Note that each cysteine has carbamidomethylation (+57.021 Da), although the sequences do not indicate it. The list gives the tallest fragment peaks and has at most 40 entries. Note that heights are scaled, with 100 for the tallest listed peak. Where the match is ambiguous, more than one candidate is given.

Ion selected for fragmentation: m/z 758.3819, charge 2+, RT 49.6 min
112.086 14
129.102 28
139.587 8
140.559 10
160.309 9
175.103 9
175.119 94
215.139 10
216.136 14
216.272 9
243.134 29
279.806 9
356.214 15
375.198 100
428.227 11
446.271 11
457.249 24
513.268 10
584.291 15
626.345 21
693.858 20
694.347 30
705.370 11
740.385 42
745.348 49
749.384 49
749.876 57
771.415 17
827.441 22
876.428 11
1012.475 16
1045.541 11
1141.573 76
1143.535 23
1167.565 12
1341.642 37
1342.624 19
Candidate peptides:
1) EILMQRPASDAER (99%)
Modifications: none
Precursor error: -1.2 ppm
Bond coverage: 6 of 12
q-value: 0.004
Measured neutral mass: 1514.749 Da
Order taken from the database: M4-R6, P7-D10, A11-E12
Ions assigned: 112.09 = immonium R-NH3, 175.12 = y1, 215.14 = a2, 243.13 = b2, 356.21 = b3, 375.20 = y3, 693.86 = y12++, 745.35 = y7, 749.38 = prec-H2O++, 749.88 = prec-NH3++, 771.42 = b6, 1012.48 = y9-NH3, 1141.57 = b10, 1341.64 = b12

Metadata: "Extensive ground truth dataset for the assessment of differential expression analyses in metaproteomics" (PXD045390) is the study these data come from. Proteins were proteolysed with trypsin. Setup: Orbitrap Exploris 480, HCD.